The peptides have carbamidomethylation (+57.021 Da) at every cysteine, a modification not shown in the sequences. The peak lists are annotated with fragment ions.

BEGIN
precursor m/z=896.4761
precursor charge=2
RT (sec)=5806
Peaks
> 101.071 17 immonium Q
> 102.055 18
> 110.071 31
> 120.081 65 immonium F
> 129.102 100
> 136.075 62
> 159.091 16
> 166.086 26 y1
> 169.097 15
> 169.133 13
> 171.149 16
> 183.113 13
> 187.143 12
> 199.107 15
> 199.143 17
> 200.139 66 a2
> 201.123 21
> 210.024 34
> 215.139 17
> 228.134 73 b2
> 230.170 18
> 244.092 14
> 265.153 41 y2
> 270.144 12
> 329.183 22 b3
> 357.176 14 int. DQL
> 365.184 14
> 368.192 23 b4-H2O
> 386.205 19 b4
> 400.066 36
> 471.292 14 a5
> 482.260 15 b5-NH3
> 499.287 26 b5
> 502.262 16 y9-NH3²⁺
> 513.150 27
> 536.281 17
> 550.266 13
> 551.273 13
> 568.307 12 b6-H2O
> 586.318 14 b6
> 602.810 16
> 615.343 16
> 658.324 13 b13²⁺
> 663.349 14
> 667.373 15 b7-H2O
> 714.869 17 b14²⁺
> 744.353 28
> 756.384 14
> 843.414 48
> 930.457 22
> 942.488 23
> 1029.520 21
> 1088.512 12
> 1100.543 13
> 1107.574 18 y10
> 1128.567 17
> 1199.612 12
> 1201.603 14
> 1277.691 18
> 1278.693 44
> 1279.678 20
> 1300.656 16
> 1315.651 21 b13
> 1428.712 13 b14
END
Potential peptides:
  NLTGLSVSN[Deamidated]GKDQLVVF (favoured)
  NLTGLSVSNGKDQ[Deamidated]LVVF (outside chance)

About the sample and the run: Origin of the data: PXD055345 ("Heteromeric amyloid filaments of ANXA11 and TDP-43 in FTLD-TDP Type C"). Organism(s): Homo sapiens. The sample: material: prefrontal cortex, sarkosyl-insoluble filament extract; clinical group: FTLD-TDP type C; extract: sarkosyl-insoluble, chymotrypsin digest; fraction: 5. Protease: chymotrypsin. Mass spectrometer Q Exactive Plus, fragmentation HCD.